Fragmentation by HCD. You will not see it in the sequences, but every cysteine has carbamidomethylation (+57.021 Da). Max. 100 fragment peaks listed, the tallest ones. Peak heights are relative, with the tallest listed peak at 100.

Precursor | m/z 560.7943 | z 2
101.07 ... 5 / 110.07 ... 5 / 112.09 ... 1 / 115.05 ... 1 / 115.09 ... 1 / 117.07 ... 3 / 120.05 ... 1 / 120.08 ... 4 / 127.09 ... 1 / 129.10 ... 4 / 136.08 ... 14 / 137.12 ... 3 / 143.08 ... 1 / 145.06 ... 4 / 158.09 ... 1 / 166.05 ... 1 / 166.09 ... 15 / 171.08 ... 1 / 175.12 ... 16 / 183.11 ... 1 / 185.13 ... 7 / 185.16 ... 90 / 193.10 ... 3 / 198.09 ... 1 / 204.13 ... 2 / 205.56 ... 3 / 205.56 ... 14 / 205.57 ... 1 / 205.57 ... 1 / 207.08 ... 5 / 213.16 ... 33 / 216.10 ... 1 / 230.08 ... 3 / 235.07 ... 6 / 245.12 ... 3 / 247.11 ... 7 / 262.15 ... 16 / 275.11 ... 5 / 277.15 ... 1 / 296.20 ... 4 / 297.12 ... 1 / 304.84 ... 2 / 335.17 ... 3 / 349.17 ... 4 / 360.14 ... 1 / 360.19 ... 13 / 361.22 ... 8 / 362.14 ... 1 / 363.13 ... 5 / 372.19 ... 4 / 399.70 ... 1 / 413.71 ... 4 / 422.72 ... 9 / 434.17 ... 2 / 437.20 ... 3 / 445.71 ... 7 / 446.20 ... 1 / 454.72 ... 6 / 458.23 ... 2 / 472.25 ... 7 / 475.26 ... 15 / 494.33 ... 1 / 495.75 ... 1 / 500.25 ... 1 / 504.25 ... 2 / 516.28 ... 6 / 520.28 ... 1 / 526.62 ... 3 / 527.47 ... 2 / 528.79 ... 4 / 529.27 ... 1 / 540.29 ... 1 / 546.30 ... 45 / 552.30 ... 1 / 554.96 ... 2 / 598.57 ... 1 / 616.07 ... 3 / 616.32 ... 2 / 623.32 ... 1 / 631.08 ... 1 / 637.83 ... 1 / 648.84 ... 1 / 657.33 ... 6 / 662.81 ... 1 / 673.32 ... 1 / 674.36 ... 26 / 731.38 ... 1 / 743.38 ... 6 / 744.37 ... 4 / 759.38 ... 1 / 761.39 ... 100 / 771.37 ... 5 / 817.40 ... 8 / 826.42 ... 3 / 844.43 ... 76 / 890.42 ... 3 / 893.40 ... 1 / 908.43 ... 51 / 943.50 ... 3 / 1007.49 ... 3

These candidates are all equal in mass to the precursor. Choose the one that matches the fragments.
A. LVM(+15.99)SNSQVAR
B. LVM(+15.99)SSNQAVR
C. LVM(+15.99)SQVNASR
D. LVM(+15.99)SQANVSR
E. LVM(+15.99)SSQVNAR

The answer is D.

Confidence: near certain, 99%
Assignments: 101.07 is immonium Q | 112.09 is immonium R-NH3 | 158.09 is y(1)-NH3 | 175.12 is y(1) | 185.16 is a(2) | 198.09 is SQ-H2O internal | 207.08 is M(+15.99)S-CO internal | 213.16 is b(2) | 216.10 is SQ internal | 235.07 is M(+15.99)S internal | 245.12 is y(2)-NH3 | 247.11 is VM(+15.99) internal | 262.15 is y(2) | 296.20 is b(3)-CH4SO | 360.19 is b(3) | 361.22 is y(3) | 363.13 is M(+15.99)SQ internal | 372.19 is y(7)-H2O²⁺ | 422.72 is y(8)-CH4SO²⁺ | 434.17 is M(+15.99)SQA internal | 445.71 is y(8)-H2O²⁺ | 446.20 is y(8)-NH3²⁺ | 454.72 is y(8)²⁺ | 458.23 is y(4)-NH3 | 472.25 is y(9)-CH4SO²⁺ | 475.26 is y(4) | 504.25 is y(9)²⁺ | 528.79 is precursor-CH4SO²⁺ | 529.27 is y(5)-NH3 | 546.30 is y(5) | 657.33 is y(6)-NH3 | 674.36 is y(6) | 743.38 is y(7)-H2O | 744.37 is y(7)-NH3 | 761.39 is y(7) | 844.43 is y(8)-CH4SO | 890.42 is y(8)-H2O | 908.43 is y(8) | 943.50 is y(9)-CH4SO | 1007.49 is y(9)